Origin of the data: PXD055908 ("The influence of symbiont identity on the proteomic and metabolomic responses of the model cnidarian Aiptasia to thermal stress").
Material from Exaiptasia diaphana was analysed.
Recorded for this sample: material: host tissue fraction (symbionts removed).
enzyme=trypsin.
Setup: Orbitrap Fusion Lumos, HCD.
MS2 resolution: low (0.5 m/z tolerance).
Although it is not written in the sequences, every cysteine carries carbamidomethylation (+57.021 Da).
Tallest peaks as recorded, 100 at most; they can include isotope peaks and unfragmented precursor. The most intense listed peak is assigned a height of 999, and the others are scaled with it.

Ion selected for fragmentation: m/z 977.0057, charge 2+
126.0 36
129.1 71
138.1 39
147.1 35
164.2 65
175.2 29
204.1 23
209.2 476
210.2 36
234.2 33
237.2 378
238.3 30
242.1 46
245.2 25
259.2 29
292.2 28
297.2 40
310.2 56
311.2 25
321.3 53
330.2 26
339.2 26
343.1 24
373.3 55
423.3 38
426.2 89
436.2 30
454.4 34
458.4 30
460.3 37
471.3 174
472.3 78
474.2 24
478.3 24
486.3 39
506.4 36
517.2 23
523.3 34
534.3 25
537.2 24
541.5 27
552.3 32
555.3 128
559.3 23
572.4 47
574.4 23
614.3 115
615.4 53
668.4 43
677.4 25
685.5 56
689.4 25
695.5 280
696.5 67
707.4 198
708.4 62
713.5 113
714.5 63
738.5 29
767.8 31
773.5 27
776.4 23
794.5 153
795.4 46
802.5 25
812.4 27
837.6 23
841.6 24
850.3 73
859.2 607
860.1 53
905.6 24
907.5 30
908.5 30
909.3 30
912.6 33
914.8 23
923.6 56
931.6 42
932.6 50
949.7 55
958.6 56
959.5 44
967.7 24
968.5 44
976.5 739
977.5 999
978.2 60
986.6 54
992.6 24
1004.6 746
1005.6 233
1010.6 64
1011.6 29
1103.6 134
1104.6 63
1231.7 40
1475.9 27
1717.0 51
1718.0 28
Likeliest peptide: HVPGSPFKVPISPSSDSSK (prob. 99%)
Calculated mass: 1952.0003 Da
Precursor error: -1.8 ppm
Matched intensity: 46%
Cleavages seen: 14 of 18
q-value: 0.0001
Stretches of unproven order: P3-S5, P6-F7, P13-S14
Labelled peaks:
y1	147.1
y2	234.2
y3	321.3
y4	436.2
y5	523.3
y7	707.4
y8	794.5
y9	907.5
y9++	454.4
y10	1004.6
y11	1103.6
y11++	552.3
y12	1231.7
y14	1475.9
y14++	738.5
y17	1717.0
y17++	859.2
y18++	908.5
b2	237.2
b5	478.3
b9	949.7
y1-H2O	129.1
y5-NH3	506.4
y7-H2O	689.4
y8-H2O	776.4
y10-H2O	986.6
b4-H2O	373.3
b5-H2O	460.3
b9-H2O	931.6
b9-NH3	932.6
a2	209.2
y7 13C	708.4
y8 13C	795.4
y10 13C	1005.6
y11 13C	1104.6
y17 13C	1718.0